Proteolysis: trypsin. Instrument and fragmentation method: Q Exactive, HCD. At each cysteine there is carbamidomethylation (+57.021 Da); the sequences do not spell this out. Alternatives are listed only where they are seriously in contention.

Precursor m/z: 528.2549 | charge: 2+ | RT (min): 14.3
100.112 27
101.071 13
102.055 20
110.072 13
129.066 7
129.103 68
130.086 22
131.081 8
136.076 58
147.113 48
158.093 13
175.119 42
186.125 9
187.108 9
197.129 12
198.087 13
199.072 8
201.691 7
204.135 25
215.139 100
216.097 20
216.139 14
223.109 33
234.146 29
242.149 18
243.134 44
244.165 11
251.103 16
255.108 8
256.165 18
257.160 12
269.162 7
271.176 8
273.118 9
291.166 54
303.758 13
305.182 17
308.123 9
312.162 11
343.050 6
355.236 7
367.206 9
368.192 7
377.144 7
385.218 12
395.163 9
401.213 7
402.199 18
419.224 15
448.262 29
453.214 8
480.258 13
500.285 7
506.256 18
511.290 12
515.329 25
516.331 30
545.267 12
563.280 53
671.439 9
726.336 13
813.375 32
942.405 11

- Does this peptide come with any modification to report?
  No modification to report.

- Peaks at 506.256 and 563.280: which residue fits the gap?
  The gap equals 57.024 and corresponds to glycine (G), which has a residue mass of 57.021.

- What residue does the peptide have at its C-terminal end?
  K, that is, lysine.

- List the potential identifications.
  1. IESYGSQSGK, 0.99

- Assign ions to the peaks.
  147.113 -> y1; 204.135 -> y2; 291.166 -> y3; 419.224 -> y4; 506.256 -> y5; 563.280 -> y6; 726.336 -> y7; 813.375 -> y8; 942.405 -> y9; 243.134 -> b2; 129.103 -> y1-H2O; 130.086 -> y1-NH3; 186.125 -> y2-H2O; 187.108 -> y2-NH3; 401.213 -> y4-H2O; 402.199 -> y4-NH3; 545.267 -> y6-H2O; 215.139 -> a2; 198.087 -> internal SQ-H2O; 216.097 -> internal SQ; 223.109 -> internal SY-CO; 251.103 -> internal SY; 255.108 -> internal GSQ-H2O; 273.118 -> internal GSQ; 308.123 -> internal SYG; 101.071 -> imm. Q; 102.055 -> imm. E; 136.076 -> imm. Y

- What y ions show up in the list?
  y1, y2, y3, y4, y5, y6, y7, y8 and y9.

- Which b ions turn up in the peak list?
  b2.

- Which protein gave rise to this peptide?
  Peptidyl-prolyl cis-trans isomerase (Cyp1, P25007), residues 205 to 214 (other genes whose proteins hold it: 1).

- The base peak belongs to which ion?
  m/z 215.139 is assigned as a2, that is, the first 2 residues (IE), charge 1+, minus CO.